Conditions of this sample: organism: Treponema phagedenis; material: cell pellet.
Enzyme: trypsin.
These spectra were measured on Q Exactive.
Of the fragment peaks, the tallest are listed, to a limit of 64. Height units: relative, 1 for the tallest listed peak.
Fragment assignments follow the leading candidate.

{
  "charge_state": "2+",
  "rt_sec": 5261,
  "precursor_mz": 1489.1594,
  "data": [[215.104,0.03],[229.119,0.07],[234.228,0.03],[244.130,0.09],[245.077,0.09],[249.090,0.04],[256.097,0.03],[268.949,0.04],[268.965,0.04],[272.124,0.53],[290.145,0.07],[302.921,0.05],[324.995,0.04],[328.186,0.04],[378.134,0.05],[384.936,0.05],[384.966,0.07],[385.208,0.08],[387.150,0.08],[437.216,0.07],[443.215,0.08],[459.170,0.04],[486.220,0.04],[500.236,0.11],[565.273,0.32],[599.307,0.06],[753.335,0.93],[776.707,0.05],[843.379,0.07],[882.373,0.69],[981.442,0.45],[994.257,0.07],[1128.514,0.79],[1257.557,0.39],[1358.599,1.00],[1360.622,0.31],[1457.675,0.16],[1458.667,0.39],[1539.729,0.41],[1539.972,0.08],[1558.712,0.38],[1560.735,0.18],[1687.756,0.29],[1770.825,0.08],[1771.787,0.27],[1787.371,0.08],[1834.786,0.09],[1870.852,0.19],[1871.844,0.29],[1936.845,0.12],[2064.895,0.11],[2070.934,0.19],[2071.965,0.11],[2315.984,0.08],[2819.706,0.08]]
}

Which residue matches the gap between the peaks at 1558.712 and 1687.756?
gap=129.044; residue=glutamate (E); residue mass=129.043

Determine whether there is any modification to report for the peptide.
Yep: oxidation on M12.

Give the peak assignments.
290.145 (y2+ +DR), 437.216 (y3+ +F), 565.273 (y4+ +Q), 753.335 (y6+ +GM), 882.373 (y7+ +E), 981.442 (y8+ +V), 1128.514 (y9+ +F), 1257.557 (y10+ +E), 1358.599 (y11+ +T), 1457.675 (y12+ +V), 1558.712 (y13+ +T), 1687.756 (y14+ +E), 1834.786 (y15+ +M(ox)), 272.124 (b3+ +DGV), 385.208 (b4+ +I), 500.236 (b5+ +D), 599.307 (b6+ +V), 843.379 (b8+ +DE), 1871.844 (y16-CH4SO+), 2070.934 (y18-CH4SO+), 244.130 (a3+), 215.104 (int DV), 229.119 (int ID), 245.077 (int DE), 249.090 (int TM(ox)), 328.186 (int VID), 378.134 (int TM(ox)E), 443.215 (int IDVD), 459.170 (int DVDE)

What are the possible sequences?
DGVIDVDEAQTM(ox)ETVTEFVEGMQFDR (0.99)